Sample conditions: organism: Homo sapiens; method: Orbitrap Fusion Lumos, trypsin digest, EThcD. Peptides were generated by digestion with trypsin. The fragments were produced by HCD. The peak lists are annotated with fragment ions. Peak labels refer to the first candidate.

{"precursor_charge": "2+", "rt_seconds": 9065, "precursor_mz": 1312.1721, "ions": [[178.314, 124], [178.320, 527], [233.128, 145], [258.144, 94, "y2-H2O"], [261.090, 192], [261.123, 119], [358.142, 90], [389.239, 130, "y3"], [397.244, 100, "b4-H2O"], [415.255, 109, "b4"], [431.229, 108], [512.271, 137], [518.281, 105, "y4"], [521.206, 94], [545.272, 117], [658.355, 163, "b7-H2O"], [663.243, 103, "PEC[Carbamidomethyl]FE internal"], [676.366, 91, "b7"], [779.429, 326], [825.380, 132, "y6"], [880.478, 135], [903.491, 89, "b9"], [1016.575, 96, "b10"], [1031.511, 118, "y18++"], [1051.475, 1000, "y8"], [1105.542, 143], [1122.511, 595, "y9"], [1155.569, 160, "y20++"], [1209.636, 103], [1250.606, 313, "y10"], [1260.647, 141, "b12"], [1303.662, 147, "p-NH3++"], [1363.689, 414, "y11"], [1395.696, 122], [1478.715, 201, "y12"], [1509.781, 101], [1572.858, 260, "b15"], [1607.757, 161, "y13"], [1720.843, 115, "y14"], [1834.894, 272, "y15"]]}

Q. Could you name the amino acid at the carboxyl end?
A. Lysine, K.

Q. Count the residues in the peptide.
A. Length: 23 residues.

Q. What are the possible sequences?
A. ISITFGGINLEDIKAPEC[Carbamidomethyl]FEIEK [99%]

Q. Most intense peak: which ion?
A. Peak m/z 1051.475 -> y8: the last 8 residues (PECFEIEK), charge 1+.

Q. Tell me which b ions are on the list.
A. b4, b7, b9, b10, b12 and b15.